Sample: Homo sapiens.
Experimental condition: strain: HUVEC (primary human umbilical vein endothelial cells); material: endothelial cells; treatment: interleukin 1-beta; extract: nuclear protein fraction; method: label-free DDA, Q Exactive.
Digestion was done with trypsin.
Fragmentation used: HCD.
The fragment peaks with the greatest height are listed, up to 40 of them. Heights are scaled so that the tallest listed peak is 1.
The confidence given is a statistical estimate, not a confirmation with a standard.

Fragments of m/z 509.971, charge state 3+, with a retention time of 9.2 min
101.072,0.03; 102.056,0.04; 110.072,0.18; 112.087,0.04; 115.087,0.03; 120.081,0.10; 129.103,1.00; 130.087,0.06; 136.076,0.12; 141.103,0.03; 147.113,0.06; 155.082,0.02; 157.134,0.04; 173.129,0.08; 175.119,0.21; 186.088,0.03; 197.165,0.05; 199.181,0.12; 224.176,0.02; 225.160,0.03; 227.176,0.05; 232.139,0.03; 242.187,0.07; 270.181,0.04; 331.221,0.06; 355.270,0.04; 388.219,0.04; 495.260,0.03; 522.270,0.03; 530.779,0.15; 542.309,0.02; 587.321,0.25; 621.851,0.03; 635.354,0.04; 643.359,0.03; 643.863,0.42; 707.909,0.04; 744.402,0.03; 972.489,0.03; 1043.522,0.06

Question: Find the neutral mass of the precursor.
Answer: Take the m/z, subtract 1.00728, multiply what remains by 3, and you get 1526.891 Da.

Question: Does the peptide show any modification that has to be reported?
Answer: Nope.

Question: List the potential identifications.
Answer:
1. LKLIANNTTVERR | 0.99

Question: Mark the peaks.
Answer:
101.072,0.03 none; 102.056,0.04 imm. E; 110.072,0.18 none; 112.087,0.04 imm. R-NH3; 115.087,0.03 none; 120.081,0.10 none; 129.103,1.00 none; 130.087,0.06 none; 136.076,0.12 none; 141.103,0.03 none; 147.113,0.06 none; 155.082,0.02 none; 157.134,0.04 none; 173.129,0.08 none; 175.119,0.21 y1; 186.088,0.03 int(AN); 197.165,0.05 none; 199.181,0.12 int(LI-CO); 224.176,0.02 b2-H2O; 225.160,0.03 b2-NH3; 227.176,0.05 int(LI); 232.139,0.03 none; 242.187,0.07 b2; 270.181,0.04 none; 331.221,0.06 y2; 355.270,0.04 b3; 388.219,0.04 none; 495.260,0.03 y8^2+; 522.270,0.03 y9-NH3^2+; 530.779,0.15 y9^2+; 542.309,0.02 y4-NH3; 587.321,0.25 y10^2+; 621.851,0.03 none; 635.354,0.04 y11-NH3^2+; 643.359,0.03 y5-NH3; 643.863,0.42 y11^2+; 707.909,0.04 y12^2+; 744.402,0.03 y6-NH3; 972.489,0.03 y8-NH3; 1043.522,0.06 y9-NH3

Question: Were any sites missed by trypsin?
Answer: Cleavage did not occur after K2 and R12; the total is 2.